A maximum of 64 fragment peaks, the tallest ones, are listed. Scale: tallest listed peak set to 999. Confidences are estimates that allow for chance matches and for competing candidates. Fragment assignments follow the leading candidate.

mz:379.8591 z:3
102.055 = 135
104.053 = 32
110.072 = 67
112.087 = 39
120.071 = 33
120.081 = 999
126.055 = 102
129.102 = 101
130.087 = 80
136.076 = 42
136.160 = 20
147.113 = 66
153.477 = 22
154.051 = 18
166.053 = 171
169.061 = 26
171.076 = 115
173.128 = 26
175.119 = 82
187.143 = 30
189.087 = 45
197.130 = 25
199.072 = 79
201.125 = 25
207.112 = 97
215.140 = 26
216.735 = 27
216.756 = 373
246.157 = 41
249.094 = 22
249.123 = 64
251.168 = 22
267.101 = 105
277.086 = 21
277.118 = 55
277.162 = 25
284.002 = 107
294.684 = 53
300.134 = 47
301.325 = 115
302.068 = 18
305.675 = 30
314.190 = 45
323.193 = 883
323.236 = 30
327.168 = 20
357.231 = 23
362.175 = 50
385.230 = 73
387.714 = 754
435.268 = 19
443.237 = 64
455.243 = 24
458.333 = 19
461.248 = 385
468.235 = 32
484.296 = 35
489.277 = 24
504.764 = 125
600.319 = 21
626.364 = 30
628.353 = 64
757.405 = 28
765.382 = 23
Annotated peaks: 175.119 is y1, 246.157 is y2, 251.168 is y4++, 294.684 is y5++, 323.193 is y6++, 387.714 is y7++, 461.248 is y8++, 504.764 is y9++, 385.230 is y3-NH3, 484.296 is y4-NH3, 628.353 is y6-NH3, 314.190 is y6-H2O++, 757.405 is y7-NH3, 199.072 is b2-H2O, 102.055 is a1, 189.087 is a2, 249.123 is FE-CO internal, 277.118 is FE internal, 112.087 is Imm-R-NH3, 120.081 is Imm-F
Best match: ESFEGSVRAR - confident
PTMs: none | Elemental formula: C47H76N16O17 | Mass error: -1.7 ppm | Explained intensity: 63% | From protein: Nucleolin (Ncl, P09405) | Organism: Mus musculus | Observed mass: 1136.555 Da

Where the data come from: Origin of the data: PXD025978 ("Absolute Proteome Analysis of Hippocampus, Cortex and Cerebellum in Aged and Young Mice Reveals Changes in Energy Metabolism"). The analysed material came from Mus musculus. Experimental condition: strain: C57BL/10J; extract: SDS lysate, MED FASP LysC and trypsin digest. Peptides were generated by digestion with trypsin. MS instrument: Q Exactive HF | fragmentation: HCD.